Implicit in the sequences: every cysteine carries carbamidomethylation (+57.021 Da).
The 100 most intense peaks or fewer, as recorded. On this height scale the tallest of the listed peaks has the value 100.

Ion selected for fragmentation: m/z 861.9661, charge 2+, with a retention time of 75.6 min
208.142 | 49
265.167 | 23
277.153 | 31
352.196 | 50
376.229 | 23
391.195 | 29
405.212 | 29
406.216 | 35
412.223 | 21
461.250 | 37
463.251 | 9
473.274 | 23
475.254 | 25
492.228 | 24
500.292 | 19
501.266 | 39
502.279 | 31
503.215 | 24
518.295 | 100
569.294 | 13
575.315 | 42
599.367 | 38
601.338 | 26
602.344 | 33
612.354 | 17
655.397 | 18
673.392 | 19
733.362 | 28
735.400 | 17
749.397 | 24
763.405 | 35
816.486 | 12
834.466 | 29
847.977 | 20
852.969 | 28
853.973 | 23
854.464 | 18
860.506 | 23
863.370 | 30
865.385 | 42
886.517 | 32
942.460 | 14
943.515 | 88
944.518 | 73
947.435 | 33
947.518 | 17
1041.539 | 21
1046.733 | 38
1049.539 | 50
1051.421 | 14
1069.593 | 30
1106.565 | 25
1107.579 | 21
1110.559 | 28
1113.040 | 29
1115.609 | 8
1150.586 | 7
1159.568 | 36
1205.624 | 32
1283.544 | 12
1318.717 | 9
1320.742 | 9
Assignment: QIYIVYPLIQESEK
Confidence: very likely, 90%
Monoisotopic mass: 1721.9240 Da; Precursor error: -3.7 ppm; Share of listed intensity explained: 30%; Bond coverage: 6 of 13; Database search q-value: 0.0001; Precursor neutral mass: 1721.918 Da
Fragment matches:
ion	m/z
b3+	405.212
y8-H2O++	463.251
int IVYP	473.274
y4+	492.228
b4-NH3+	501.266
b4+	518.295
y6+	733.362
b6-NH3+	763.405
prec-H2O++	852.969
y8+	943.515
y8+ isotope	944.518
y9+	1106.565
y10+	1205.624
y11+	1318.717

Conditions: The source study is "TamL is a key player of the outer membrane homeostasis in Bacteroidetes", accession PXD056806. Species of origin: Flavobacterium johnsoniae. Outer membrane or OMV proteins digested by FASP with trypsin; nanoLC (C18 Aurora 25 cm, 60 min gradient) on timsTOF Pro with DDA-PASEF. Experimental condition: medium: CYE medium. Protease used: trypsin. Instrument | timsTOF Pro.